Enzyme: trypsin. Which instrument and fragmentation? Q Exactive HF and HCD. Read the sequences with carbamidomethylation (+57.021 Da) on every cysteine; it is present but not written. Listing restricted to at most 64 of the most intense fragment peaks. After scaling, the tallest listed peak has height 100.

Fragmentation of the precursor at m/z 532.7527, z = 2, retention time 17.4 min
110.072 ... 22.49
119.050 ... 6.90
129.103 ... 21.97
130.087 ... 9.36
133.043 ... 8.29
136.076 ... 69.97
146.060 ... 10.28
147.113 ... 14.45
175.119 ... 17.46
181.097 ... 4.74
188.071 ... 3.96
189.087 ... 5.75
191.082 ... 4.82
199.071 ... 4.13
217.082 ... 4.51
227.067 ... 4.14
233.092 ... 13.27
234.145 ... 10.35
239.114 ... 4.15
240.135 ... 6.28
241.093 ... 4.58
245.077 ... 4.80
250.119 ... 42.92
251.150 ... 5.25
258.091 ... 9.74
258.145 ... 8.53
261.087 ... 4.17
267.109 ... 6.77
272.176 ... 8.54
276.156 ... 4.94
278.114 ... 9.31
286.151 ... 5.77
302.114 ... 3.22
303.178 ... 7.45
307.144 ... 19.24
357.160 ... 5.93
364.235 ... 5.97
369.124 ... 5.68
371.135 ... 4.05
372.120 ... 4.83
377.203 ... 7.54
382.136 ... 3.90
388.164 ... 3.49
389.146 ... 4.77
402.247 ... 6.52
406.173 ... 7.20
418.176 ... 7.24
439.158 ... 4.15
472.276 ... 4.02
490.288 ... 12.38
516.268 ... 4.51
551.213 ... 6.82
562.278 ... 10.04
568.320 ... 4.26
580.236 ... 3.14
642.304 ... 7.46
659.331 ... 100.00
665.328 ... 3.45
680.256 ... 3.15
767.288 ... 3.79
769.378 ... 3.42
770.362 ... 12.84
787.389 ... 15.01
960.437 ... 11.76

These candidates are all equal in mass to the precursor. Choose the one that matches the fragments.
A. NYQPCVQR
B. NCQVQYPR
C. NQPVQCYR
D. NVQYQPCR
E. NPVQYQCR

Candidate A: NYQPCVQR.

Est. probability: 0.99
Peak identities:
133.043 Imm-C(cam)
136.076 Imm-Y
175.119 y1
250.119 a2
258.091 internal PC
261.087 b2-NH3
278.114 b2
286.151 y2-NH3
303.178 y2
357.160 internal PCV
388.164 b3-H2O
389.146 b3-NH3
402.247 y3
406.173 b3
562.278 y4
642.304 y5-NH3
659.331 y5
770.362 y6-NH3
787.389 y6